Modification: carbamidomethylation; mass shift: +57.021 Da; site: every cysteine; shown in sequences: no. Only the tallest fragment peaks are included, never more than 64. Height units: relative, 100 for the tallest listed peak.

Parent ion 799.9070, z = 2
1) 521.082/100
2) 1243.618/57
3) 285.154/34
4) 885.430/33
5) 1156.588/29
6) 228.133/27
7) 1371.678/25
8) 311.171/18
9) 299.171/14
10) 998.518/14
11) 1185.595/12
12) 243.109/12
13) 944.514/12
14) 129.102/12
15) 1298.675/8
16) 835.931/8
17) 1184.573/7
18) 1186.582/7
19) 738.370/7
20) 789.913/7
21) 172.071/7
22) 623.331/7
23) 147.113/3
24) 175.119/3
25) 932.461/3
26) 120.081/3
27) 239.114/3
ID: INGASGTLFDESFLK
ID confidence: 0.99
Chemical formula: C72H111N17O24
Calculated monoisotopic mass: 1597.7988 Da
Intensity explained: 57%
Bond coverage: 9 of 14
Protein match: ATP-binding protein (PP_3988, Q88FU4)
Location: 475-489
Labelled peaks: y11 = 1243.618, b3 = 285.154, y7 = 885.430, y10 = 1156.588, b2 = 228.133, y13 = 1371.678, y8 = 998.518, int NGA = 243.109, y1-18 = 129.102, y6 = 738.370, int NG = 172.071, y5 = 623.331, y1 = 147.113, immonium F = 120.081

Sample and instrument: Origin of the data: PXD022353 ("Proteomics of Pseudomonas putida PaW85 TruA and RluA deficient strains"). The sample under study is from Pseudomonas putida KT2440. Sample conditions: strain: PaW85 (KT2440 isogenic); material: whole cells; genotype: wild type; medium: M9 glucose + casamino acids; time: mid-log phase. Digestion enzyme: trypsin. Acquisition instrument: LTQ Orbitrap XL.